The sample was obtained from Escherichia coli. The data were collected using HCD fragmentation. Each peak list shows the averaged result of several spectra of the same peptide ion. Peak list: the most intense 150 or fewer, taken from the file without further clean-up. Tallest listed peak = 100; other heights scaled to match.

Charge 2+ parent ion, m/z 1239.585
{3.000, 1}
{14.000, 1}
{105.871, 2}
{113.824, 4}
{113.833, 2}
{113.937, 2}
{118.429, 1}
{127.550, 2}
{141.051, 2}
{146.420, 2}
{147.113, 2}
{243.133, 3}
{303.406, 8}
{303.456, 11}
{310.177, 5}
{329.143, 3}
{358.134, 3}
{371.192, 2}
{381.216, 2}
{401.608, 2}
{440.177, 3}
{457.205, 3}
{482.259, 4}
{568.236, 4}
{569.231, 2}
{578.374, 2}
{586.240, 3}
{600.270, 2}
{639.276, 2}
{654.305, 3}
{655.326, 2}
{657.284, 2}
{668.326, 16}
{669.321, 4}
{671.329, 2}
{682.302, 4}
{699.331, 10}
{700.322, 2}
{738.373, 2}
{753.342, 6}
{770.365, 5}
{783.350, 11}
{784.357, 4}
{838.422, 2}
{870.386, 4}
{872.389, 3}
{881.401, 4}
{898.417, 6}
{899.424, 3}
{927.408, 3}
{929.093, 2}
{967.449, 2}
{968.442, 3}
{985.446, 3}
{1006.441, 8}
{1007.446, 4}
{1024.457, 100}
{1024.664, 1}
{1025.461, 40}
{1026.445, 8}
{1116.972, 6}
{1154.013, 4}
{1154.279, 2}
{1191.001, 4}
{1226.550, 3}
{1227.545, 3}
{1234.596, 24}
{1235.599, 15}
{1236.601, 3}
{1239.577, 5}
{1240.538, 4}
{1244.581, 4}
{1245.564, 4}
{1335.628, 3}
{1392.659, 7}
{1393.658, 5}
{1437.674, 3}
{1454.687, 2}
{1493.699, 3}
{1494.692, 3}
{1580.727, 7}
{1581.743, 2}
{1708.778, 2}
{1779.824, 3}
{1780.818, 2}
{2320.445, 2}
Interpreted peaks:
y1 +K: 147.113
y2 +Y: 310.177
y3 +A: 381.216
y4 +T: 482.259
y6 +GE: 668.326
y7 +N(deam): 783.350
y8 +S: 870.386
y9 +G: 927.408
y10 +P: 1024.457
y12 +PI: 1234.596
y13 +T: 1335.628
y14 +G: 1392.659
y15 +T: 1493.699
y16 +S: 1580.727
y17 +Q: 1708.778
y18 +A: 1779.824
b2 +IE: 243.133
b3 +Q: 371.192
b5 +DN: 600.270
b6 +V: 699.331
b7 +A: 770.365
b8 +Q: 898.417
b9 +S: 985.446
b12 +TGT: 1244.581
b14 +PI: 1454.687
y10-H2O: 1006.441
y15-H2O^2+: 738.373
b6-NH3: 682.302
b7-NH3: 753.342
b8-NH3: 881.401
b9-H2O: 967.449
b9-NH3: 968.442
b12-H2O: 1226.550
b12-NH3: 1227.545
b14-NH3: 1437.674
a6: 671.329
parent^2+: 1239.577
int DNV: 329.143
int QDN: 358.134
int QDNV: 457.205
y6 M+1: 669.321
y7 M+1: 784.357
b8 M+1: 899.424
y10-H2O M+1: 1007.446
y10 M+1: 1025.461
y12 M+1: 1235.599
y12 M+2: 1236.601
y14 M+1: 1393.658
y15 M+1: 1494.692
y16 M+1: 1581.743
y18 M+1: 1780.818
Candidates, best first:
1. IEQDNVAQSTGTPIPGSN(deam)GETAYK (very strong, 99%)
Mods: deamidation on N18; Molecular formula: C104H164N28O42; Calculated monoisotopic mass: 2477.1558 Da; Bonds covered: 19 of 23; Protein's organism: Escherichia coli